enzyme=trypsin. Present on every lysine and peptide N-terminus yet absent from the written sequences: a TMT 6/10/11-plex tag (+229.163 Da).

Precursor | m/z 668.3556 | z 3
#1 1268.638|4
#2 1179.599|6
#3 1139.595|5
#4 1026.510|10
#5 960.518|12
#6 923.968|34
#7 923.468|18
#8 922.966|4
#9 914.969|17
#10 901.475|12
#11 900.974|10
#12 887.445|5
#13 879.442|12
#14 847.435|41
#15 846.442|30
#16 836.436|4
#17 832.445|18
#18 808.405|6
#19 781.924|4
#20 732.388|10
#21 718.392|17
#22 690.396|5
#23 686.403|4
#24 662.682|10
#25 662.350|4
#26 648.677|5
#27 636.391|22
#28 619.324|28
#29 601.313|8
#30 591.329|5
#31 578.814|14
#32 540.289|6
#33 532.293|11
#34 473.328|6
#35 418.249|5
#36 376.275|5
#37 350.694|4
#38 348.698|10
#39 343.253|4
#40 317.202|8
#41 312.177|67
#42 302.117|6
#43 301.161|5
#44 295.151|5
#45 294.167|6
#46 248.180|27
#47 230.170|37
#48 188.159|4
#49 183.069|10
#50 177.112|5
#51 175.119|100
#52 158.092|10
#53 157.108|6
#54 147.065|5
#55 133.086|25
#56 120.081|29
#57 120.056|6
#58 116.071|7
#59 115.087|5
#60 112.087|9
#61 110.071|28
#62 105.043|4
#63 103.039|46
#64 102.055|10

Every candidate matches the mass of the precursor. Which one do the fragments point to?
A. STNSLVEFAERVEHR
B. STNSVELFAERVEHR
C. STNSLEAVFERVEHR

B, peptide STNSVELFAERVEHR.

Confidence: 99%
Ion assignments: 175.119 y1 +R; 312.177 y2 +H; 540.289 y4 +VE; 348.698 y5++ +R; 578.814 y9++; 317.202 b1 +S; 418.249 b2 +T; 532.293 b3 +N; 619.324 b4 +S; 718.392 b5 +V; 847.435 b6 +E; 960.518 b7 +L; 732.388 b11++; 781.924 b12++ +V; 846.442 b13++ +E; 914.969 b14++ +H; 157.108 y1-H2O; 158.092 y1-NH3; 294.167 y2-H2O; 295.151 y2-NH3; 808.405 y6-NH3; 879.442 y7-NH3; 1026.510 y8-NH3; 1139.595 y9-NH3; 1268.638 y10-NH3; 601.313 b4-H2O; 591.329 a4; 690.396 a5; 662.350 prec-H2O+++; 662.682 prec-NH3+++; 102.055 imm E; 110.071 imm H; 112.087 imm R-NH3; 120.081 imm F; 230.170 tag ion